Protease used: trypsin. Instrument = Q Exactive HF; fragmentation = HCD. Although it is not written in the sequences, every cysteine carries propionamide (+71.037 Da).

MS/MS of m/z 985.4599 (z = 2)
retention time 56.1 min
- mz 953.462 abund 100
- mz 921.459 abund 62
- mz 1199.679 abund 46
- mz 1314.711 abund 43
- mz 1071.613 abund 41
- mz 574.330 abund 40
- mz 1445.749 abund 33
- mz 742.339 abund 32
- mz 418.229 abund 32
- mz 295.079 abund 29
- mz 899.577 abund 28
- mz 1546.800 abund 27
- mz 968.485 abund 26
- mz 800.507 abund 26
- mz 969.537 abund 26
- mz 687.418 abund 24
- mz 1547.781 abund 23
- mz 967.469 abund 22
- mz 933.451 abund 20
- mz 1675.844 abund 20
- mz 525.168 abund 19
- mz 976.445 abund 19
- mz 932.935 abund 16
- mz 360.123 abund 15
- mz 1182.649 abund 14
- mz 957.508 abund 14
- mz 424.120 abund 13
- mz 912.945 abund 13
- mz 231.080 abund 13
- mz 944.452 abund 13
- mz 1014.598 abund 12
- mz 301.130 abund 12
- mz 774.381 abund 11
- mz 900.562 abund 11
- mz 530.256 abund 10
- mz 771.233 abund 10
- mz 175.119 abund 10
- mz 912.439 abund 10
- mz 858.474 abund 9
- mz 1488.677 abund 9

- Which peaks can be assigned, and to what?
  953.462  parent-CH4SO++
1199.679  y11+
1314.711  y12+
1071.613  y10+
574.330  y5+
1445.749  y13+
418.229  y4+
295.079  b2+
899.577  y8+
1546.800  y14+
800.507  y7+
687.418  y6+
1675.844  y15+
525.168  b4+
976.445  parent-H2O++
360.123  b3-CH4SO+
1182.649  y11-NH3+
424.120  b3+
231.080  b2-CH4SO+
1014.598  y9+
771.233  b6+

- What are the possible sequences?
  M(+15.99)M(+15.99)ETMDQGDVIIRPSSK (confidence 99%)

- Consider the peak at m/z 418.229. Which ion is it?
  The peak at m/z 418.229 comes from y4+, that is, the last 4 residues (PSSK), charge 1+.

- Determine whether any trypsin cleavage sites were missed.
  Zero.

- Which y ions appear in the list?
  y4, y5, y6, y7, y8, y9, y10, y11, y12, y13, y14 and y15.